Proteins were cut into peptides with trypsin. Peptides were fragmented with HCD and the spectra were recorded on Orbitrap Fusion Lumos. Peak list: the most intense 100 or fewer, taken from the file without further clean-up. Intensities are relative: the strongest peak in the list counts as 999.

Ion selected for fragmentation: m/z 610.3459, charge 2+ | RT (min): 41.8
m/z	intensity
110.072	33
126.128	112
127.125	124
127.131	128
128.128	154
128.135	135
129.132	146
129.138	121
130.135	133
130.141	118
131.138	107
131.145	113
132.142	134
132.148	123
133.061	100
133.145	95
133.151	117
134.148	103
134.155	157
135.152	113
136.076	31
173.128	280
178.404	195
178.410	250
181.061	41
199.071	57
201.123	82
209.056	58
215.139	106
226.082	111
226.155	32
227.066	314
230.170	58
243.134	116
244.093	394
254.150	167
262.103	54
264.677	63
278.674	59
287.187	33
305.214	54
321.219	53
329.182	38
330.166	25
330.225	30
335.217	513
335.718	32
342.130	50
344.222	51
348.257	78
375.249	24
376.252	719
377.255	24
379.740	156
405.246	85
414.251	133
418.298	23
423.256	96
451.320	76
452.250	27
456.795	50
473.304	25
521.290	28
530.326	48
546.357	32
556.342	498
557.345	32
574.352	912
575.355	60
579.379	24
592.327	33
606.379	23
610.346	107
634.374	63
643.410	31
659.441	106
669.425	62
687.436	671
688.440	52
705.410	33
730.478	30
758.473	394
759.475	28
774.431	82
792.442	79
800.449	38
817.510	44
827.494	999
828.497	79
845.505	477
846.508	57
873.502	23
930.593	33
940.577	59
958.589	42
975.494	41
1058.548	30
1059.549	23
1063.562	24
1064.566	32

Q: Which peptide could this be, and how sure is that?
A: [TMTpro]-APTLASLEN
How sure: 0.99
Runners-up: none

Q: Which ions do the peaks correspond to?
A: 827.49 is b6-H2O, 574.35 is b3, 376.25 is b1, 687.44 is b4, 556.34 is b3-H2O, 845.51 is b6, 758.47 is b5, 244.09 is y2-H2O, 173.13 is internal SL-CO, 134.16 is reporter, 128.13 is reporter, 129.13 is reporter, 128.14 is reporter, 132.14 is reporter, 130.14 is reporter, 127.13 is reporter, 127.13 is reporter, 132.15 is reporter, 129.14 is reporter, 130.14 is reporter, 133.15 is reporter, 243.13 is internal LE, 131.15 is reporter, 135.15 is reporter, 126.13 is reporter, 610.35 is p++, 131.14 is reporter, 215.14 is internal TL, 659.44 is a4, 134.15 is reporter, 133.15 is reporter, 201.12 is internal SL, 828.50 is b6-H2O iso1, 348.26 is a1, 669.43 is b4-H2O, 575.36 is b3 iso1, 940.58 is b7-H2O, 846.51 is b6 iso1, 305.21 is intact tag, 262.10 is y2, 688.44 is b4 iso1, 817.51 is a6, 958.59 is b7, 930.59 is a7, 557.35 is b3-H2O iso1, 546.36 is a3, 730.48 is a5, 759.48 is b5 iso1, 473.30 is b2, 330.17 is internal SLE, 377.26 is b1 iso1

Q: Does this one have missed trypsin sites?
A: The peptide contains none.

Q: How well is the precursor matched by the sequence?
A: Theory gives m/z 610.3463; the error is then -0.7 ppm.